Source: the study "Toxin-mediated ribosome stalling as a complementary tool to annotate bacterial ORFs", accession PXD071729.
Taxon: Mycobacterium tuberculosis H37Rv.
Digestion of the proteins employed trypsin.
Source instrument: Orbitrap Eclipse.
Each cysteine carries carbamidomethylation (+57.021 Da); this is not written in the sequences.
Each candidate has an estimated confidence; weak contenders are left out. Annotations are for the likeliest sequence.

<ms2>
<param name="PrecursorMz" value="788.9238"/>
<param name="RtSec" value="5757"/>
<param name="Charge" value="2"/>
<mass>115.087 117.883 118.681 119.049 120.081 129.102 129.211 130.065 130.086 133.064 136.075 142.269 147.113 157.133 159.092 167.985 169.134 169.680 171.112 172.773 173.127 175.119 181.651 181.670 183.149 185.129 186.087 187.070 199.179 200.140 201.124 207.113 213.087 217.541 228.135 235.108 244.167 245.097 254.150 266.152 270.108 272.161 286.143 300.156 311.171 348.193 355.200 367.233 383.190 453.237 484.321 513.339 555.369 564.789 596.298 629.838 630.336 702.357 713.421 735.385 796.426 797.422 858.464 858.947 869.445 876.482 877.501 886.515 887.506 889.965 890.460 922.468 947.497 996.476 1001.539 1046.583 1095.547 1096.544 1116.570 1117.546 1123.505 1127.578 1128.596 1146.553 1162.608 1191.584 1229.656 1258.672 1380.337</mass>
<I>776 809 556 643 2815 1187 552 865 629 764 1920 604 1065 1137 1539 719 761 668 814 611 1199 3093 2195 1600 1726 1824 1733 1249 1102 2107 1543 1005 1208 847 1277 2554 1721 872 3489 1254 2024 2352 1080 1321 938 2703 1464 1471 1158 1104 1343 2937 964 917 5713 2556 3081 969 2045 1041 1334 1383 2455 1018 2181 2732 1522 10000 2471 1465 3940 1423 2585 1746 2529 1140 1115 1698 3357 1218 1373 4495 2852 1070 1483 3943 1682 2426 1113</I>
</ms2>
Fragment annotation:
ion	m/z
imm(Y)	136.075
y1	175.119
a2	207.113
b2	235.108
b3	348.193
y4	484.321
y5	555.369
y8	886.515
y9	1001.539
y10	1116.570
y11	1229.656
Matches:
1. YALIDDPYAAPLVR, probability 99%
Molecular formula: C74H113N17O21; Monoisotopic mass: 1575.8297 Da; Backbone bonds with an ion: 8 of 13; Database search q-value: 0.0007; Protein match: Putative S-adenosyl-L-methionine-dependent methyltransferase Rv0830 (Rv0830, P9WFI3); Organism: Mycobacterium tuberculosis
Likely interfering peptide: FGIPDGLYAEPVAVK, charge 2, m/z 788.43; its peaks: y1 147.113, y5 513.339, y7 713.421, y8 876.482, y10 1046.583, y12 1258.672